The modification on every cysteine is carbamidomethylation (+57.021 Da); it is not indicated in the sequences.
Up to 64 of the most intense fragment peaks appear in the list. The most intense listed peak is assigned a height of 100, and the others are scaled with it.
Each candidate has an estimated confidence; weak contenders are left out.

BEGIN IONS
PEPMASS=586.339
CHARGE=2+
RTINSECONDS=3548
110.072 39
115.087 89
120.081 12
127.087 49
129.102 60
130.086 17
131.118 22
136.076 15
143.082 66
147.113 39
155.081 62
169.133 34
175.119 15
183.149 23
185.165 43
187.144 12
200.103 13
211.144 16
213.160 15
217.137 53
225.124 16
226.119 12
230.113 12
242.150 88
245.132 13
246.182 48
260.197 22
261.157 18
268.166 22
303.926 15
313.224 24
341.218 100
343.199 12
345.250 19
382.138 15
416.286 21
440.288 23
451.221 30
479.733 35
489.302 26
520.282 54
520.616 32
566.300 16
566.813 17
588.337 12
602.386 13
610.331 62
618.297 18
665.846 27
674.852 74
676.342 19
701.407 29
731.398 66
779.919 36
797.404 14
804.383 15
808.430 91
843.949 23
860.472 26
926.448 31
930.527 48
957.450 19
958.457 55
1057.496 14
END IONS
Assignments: 147.113 [y1] | 261.157 [y2] | 588.337 [y5] | 930.527 [y8] | 242.150 [b2] | 343.199 [b3] | 129.102 [y1-H2O] | 130.086 [y1-NH3] | 225.124 [b2-NH3]
Matches:
1. IQTQIDVINK, probable
Chemical formula: C51H90N14O17
Cleavages seen: 5 of 9
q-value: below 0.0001
Protein match: Calcium-transporting ATPase (Atp2b4, E9Q828)
Protein's organism: Mus musculus
Measured neutral mass: 1170.663 Da
Another precursor seems to contribute: AAGPLESSGKEEITQLK [z=3] - 143.082 [b2] | 200.103 [b3] | 260.197 [y2] | 489.302 [y4] | 602.386 [y5] | 860.472 [y7]

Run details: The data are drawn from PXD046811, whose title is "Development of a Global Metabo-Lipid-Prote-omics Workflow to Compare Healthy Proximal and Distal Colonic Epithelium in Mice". In terms of species, the sample is from Mus musculus. Enzyme used for proteolysis: trypsin. Precursors were fragmented using HCD; instrument: Q Exactive HF-X.